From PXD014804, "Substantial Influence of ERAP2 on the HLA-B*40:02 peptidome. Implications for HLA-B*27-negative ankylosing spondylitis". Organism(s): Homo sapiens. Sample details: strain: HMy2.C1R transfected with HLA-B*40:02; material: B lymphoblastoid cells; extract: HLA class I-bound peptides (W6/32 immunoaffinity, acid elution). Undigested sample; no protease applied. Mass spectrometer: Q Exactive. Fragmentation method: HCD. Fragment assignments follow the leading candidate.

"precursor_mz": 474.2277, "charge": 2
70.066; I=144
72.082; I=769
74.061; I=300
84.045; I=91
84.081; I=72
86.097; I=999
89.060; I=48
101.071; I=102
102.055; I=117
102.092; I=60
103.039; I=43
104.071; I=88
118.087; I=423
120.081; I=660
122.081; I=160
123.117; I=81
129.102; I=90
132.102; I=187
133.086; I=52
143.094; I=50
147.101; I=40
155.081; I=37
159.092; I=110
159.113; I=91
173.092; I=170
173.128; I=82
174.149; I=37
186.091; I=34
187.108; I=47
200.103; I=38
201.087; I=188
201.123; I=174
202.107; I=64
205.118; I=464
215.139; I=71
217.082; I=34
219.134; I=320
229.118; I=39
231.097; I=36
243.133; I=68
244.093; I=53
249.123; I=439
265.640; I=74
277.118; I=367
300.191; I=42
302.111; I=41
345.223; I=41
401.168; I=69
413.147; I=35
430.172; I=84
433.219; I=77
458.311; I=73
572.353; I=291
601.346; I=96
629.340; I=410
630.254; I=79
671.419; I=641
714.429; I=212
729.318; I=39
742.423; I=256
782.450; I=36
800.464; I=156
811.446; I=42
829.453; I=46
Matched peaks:
118.087  y1
219.134  y2
201.087  b2
630.254  b5
729.318  b6
201.123  y2-H2O
300.191  y3-H2O
173.092  a2
430.172  internal-WDQ
72.082  imm(V)
74.061  imm(T)
84.045  imm(E-H2O)
101.071  imm(Q)
102.055  imm(E)
159.092  imm(W)
Candidate peptides:
- AEWDQVTV (0.95)
PTMs: none; Formula: C42H62N10O15; Precursor error: +1.3 ppm; Cleavages seen: 4 of 7; Organism: Homo sapiens; Neutral mass: 946.441 Da; Order taken from the database: A1-E2, W3-Q5
Further peaks fit a co-eluting peptide: FEVNLRAV (2+, m/z 474.27): b2 277.118, y3 345.223, y4 458.311, y5 572.353, y6 671.419, y7 800.464